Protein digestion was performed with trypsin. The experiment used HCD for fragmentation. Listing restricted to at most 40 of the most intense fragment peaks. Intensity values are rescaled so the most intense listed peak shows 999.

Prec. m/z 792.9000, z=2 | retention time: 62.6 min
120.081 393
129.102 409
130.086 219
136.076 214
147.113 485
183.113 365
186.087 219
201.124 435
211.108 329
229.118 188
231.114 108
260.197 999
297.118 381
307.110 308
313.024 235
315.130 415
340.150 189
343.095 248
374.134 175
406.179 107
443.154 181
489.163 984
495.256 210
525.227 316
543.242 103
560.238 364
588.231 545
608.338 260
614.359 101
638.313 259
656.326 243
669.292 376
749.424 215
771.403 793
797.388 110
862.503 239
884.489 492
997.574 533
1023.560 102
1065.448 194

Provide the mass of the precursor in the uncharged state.
1583.785 Da, which is the difference m/z − 1.00728 multiplied by 2.

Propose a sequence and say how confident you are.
{"[-17.0265]-QFDDVLIYLNSFK": "very high, 99%"}

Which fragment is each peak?
147.113 [y1]; 495.256 [y4]; 608.338 [y5]; 771.403 [y6]; 884.489 [y7]; 997.574 [y8]; 374.134 [b3]; 489.163 [b4]; 588.231 [b5]; 129.102 [y1-H2O]; 130.086 [y1-NH3]; 231.114 [a2]; 560.238 [a5]; 120.081 [imm(F)]; 136.076 [imm(Y)]

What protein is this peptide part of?
Intraflagellar transport protein 56 (IFT56, A0AVF1), residues 374 to 386.